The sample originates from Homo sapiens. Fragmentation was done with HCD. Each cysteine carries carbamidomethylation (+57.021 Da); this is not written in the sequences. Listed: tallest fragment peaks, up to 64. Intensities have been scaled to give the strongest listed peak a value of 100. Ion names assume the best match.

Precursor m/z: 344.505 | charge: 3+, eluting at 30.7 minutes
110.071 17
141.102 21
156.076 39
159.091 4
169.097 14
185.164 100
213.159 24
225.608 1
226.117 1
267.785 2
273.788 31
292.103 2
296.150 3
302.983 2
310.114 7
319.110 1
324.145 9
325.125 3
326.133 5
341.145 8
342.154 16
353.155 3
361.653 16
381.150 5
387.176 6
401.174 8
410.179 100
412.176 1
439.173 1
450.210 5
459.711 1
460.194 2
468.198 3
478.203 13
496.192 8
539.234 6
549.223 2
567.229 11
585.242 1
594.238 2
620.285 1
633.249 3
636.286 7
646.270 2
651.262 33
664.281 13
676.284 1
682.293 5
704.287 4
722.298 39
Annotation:
  156.076 y1 +H
  342.154 y2 +W
  594.238 y4 +DH
  651.262 y5 +G
  326.133 y5 2+
  722.298 y6 +A
  361.653 y6 2+
  410.179 y7 2+ +P
  273.788 y7 3+
  459.711 y8 2+ +V
  213.159 b2 +LV
  324.145 y2-H2O
  633.249 y5-H2O
  704.287 y6-H2O
  401.174 y7-H2O 2+
  185.164 a2
  141.102 internal PA-CO
  169.097 internal PA
  226.117 internal PAG
  310.114 internal GDH
  341.145 internal PAGD
  381.150 internal AGDH
  439.173 internal DHW
  478.203 internal PAGDH
  496.192 internal GDHW
  664.281 internal PAGDHW
  110.071 imm. H
  159.091 imm. W
Sequences that fit:
1. LVPAGDHWH 99%
Matched intensity: 88%
Bond coverage: 7 of 8
Protein's organism: Homo sapiens